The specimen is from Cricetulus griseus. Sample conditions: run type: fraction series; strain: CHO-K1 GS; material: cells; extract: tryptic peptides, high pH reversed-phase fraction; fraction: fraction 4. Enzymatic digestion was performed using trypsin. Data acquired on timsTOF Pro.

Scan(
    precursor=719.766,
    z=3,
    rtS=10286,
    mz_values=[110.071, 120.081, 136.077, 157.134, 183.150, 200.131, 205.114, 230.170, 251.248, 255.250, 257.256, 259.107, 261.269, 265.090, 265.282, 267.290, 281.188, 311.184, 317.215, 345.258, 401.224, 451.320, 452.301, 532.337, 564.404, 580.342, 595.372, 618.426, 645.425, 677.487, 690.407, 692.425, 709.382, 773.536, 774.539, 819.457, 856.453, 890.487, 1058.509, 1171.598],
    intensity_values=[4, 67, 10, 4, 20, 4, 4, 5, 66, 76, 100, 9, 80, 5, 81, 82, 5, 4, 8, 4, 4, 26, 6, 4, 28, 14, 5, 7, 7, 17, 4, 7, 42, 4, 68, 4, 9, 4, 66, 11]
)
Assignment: [TMTpro]-FQEFSDIVIPLIK[TMTpro]
Confidence in the match: 99%
Other contenders: n/a
Calculated monoisotopic mass: 2156.2742 Da | Intensity explained: 35% | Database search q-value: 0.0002 | From protein: Proteasome adapter and scaffold protein ECM29 (Ecpas, A0A9J7JAL6) | Residues: 1651-1663 | Organism: Cricetulus griseus | Observed mass: 2156.276 Da | Stretches of unproven order: F1-Q2, S5-D6, V8-I9
Peak labels: {"774.539": "y4", "120.081": "imm. F", "1058.509": "b6", "709.382": "b3", "564.404": "y2", "451.320": "y1", "677.487": "y3", "580.342": "b2", "1171.598": "b7", "856.453": "b4"}